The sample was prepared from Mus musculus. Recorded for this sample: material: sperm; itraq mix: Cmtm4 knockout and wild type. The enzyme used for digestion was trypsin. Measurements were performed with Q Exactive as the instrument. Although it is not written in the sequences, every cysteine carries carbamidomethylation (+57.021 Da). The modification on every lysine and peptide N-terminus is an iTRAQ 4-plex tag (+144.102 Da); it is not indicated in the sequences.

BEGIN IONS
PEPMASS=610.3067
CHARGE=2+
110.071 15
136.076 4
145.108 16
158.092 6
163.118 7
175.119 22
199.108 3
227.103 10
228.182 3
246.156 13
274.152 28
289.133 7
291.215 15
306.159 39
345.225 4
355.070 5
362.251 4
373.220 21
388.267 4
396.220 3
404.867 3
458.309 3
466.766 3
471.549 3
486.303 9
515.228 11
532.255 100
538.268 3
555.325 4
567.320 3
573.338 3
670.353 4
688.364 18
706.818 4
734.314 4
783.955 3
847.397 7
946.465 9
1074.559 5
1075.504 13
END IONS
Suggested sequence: EVLSDPEMR [confident]
Formula: C48[13C]3H86N13[15N]O18S
Theoretical neutral mass: 1218.6036 Da
Matched intensity: 78%
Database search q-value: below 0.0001
Protein match: DnaJ homolog subfamily C member 3 (Dnajc3, Q91YW3)
Location: 447-455
Taxon: Mus musculus
Interpreted peaks: 145.108 intact tag, 158.092 y1-NH3, 175.119 y1, 199.108 int(PE-CO), 227.103 int(PE), 246.156 a1, 274.152 b1, 289.133 y2-NH3, 306.159 y2, 345.225 a2, 373.220 b2, 458.309 a3, 486.303 b3, 515.228 y4-NH3, 532.255 y4, 555.325 b4-H2O, 573.338 b4, 670.353 b5-H2O, 688.364 b5, 734.314 y6, 847.397 y7, 946.465 y8